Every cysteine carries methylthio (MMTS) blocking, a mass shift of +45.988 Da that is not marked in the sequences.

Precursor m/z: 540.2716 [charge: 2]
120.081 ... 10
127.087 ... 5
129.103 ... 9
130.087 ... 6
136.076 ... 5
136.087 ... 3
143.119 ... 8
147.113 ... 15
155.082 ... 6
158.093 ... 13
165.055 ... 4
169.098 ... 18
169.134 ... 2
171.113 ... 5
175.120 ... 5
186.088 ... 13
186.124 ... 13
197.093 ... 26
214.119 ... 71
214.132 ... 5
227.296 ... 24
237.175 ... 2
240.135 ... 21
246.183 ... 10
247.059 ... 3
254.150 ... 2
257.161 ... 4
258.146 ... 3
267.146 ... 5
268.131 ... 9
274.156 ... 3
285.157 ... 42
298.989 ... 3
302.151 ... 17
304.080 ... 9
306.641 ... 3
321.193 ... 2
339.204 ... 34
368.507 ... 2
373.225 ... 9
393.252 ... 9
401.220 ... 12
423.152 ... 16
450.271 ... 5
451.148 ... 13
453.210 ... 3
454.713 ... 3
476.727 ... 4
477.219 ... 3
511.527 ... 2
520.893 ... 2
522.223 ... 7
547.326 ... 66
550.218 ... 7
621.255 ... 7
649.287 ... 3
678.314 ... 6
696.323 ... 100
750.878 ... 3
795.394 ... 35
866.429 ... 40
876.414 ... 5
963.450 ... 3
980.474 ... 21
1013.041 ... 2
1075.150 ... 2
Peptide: VNAVCPGFVK
Estimated confidence: 0.99
Alternative assignments: none found
PTMs: only the fixed ones
Elemental formula: C48H78N12O12S2
Monoisotopic mass: 1078.5304 Da
Precursor mass error: -1.6 ppm
Matched intensity: 73%
Bond coverage: 9 of 9
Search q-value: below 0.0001
Precursor neutral mass: 1078.529 Da
What each peak is:
120.081  immonium F
127.087  internal-PG-CO
129.103  y1-H2O
130.087  y1-NH3
143.119  internal-AV-CO
147.113  y1
155.082  internal-PG
158.093  internal-NA-CO
171.113  internal-AV
186.088  internal-NA
186.124  a2
197.093  b2-NH3
214.119  b2
246.183  y2
247.059  internal-CP
257.161  a3
267.146  b3-H2O
268.131  b3-NH3
285.157  b3
302.151  internal-PGF
304.080  internal-CPG
393.252  y3
401.220  internal-PGFV
450.271  y4
451.148  internal-CPGF
547.326  y5
696.323  y6
795.394  y7
866.429  y8
963.450  y9-NH3
980.474  y9

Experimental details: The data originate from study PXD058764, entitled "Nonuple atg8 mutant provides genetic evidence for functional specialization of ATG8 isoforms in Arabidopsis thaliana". The biological source of the sample is Arabidopsis thaliana. The study tests whether the nine ATG8 isoforms of Arabidopsis thaliana have specialised functions, using a nonuple atg8 mutant complemented with single isoforms. Proximity labelling proteomics (TurboID fused to ATG8A or ATG8H, with TurboID alone as control) in seedlings under nitrogen starvation or control medium identifies isoform-specific interactors. Conditions of this sample: strain: Col-0; material: seedlings, 7-day-old; extract: streptavidin pull-down of biotinylated proteins, on-bead trypsin digest. Protease for the digest: trypsin. How were the spectra acquired? On Orbitrap Exploris 480, using HCD.